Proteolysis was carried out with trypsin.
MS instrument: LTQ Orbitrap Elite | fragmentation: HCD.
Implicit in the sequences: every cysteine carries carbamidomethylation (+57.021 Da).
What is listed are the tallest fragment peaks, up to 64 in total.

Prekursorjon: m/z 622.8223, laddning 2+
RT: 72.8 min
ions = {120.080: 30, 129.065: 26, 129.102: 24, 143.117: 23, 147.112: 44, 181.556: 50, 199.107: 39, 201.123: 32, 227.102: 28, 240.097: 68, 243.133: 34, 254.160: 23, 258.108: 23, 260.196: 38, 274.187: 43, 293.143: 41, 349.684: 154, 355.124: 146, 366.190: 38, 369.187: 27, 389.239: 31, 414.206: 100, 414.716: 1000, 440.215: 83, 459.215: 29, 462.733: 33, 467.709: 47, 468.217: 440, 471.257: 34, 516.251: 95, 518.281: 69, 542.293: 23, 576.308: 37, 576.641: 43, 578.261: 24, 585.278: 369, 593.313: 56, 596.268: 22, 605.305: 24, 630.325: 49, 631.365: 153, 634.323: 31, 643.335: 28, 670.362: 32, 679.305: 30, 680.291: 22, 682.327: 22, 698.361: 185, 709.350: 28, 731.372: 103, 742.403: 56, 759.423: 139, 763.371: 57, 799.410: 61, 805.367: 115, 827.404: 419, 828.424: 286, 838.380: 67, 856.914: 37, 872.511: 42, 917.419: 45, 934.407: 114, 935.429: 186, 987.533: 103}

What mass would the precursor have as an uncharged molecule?
1243.630 Da, found by subtracting 1.00728 from the m/z and multiplying the difference by 2.

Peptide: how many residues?
10 residues.

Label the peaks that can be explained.
y1 at 147.112, y2 at 260.196, y3 at 389.239, y4 at 518.281, y5 at 631.365, y6 at 759.423, y7 at 872.511, y8 at 987.533, b2 at 258.108, y1-H2O at 129.102, y6-NH3 at 742.403, b2-H2O at 240.097, b3-H2O at 355.124, b5-H2O at 596.268, b6-H2O at 709.350

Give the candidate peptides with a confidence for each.
EQDLQLEELK
How sure: high, 99%

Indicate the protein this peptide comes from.
General vesicular transport factor p115 (Uso1, Q9Z1Z0), residues 661 to 670.

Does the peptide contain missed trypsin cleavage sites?
Missed sites: 0.